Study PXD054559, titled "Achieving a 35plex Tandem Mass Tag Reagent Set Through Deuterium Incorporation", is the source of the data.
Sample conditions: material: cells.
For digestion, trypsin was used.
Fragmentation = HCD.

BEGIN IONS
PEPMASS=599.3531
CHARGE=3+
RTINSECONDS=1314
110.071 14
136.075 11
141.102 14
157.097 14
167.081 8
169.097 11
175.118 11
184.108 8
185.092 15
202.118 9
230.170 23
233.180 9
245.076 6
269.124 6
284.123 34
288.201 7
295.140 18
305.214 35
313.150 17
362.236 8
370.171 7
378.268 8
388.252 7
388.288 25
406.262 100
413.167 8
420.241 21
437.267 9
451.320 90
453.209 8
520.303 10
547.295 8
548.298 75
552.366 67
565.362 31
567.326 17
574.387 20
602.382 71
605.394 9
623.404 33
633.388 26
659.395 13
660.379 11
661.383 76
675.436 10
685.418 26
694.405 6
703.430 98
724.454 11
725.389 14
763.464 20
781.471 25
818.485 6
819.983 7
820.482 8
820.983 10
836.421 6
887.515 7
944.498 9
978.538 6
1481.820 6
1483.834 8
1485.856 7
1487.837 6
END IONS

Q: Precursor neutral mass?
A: 1795.037 Da. Working: subtract the proton mass 1.00728 from the m/z, then multiply by 3.

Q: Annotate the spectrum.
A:
* 157.097 = internal PS-CO
* 167.081 = internal PS-H2O
* 185.092 = internal PS
* 295.140 = internal PSQ-H2O
* 305.214 = whole tag
* 313.150 = internal PSQ
* 370.171 = internal PSQG
* 378.268 = a1
* 406.262 = b1
* 451.320 = y1
* 552.366 = y2
* 574.387 = a3
* 602.382 = b3
* 605.394 = y3-H2O
* 623.404 = y3
* 675.436 = a4
* 685.418 = b4-H2O
* 703.430 = b4
* 724.454 = y4
* 763.464 = y5-H2O
* 781.471 = y5
* 887.515 = b6

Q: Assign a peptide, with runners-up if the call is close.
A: (+304.21)-TPVTPSQGTATK(+304.21)
Conf.: near certain

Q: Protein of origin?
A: Serine/threonine-protein kinase 33 (STK33, Q9BYT3), residues 488 to 499.

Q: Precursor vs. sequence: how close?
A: Against the calculated m/z of 599.3518, the error is +2.1 ppm.

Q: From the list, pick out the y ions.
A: y1, y2, y3, y4 and y5.